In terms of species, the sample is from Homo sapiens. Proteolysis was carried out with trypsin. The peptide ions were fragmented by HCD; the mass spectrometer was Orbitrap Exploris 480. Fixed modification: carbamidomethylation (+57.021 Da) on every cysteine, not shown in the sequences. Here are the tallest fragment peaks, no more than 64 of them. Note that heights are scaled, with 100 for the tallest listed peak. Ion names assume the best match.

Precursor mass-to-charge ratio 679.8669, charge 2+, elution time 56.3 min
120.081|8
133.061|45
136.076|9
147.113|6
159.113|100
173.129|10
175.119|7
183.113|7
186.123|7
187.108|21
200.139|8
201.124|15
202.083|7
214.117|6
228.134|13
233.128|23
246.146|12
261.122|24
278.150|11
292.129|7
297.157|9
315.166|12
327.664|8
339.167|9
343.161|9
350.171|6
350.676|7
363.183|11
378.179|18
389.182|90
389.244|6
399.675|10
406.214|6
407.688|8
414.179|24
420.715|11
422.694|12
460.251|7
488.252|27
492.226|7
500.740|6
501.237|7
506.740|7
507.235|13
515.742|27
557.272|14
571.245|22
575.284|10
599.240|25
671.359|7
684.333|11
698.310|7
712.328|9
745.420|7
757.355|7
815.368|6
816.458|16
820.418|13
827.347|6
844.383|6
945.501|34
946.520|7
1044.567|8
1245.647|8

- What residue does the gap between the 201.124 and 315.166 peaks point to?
  Subtraction gives 114.042, which matches the residue mass of asparagine (N) (114.043).

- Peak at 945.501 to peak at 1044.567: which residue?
  Observed difference: 99.066. Matching residue: valine (V). Residue mass: 99.068.

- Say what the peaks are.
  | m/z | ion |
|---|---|
| 175.119 | y1 +R |
| 745.420 | y6 |
| 816.458 | y7 +A |
| 945.501 | y8 +E |
| 1044.567 | y9 +V |
| 1245.647 | y11 +SN |
| 201.124 | b2 +IS |
| 315.166 | b3 +N |
| 183.113 | b2-H2O |
| 297.157 | b3-H2O |
| 173.129 | a2 |
| 671.359 | parent-NH3 2+ |

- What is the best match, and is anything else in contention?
  * ISNVEAQLSEIR (confident)

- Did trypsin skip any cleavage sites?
  None.

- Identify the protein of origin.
  Keratin, type I cuticular Ha6 (KRT36, O76013), residues 355 to 366.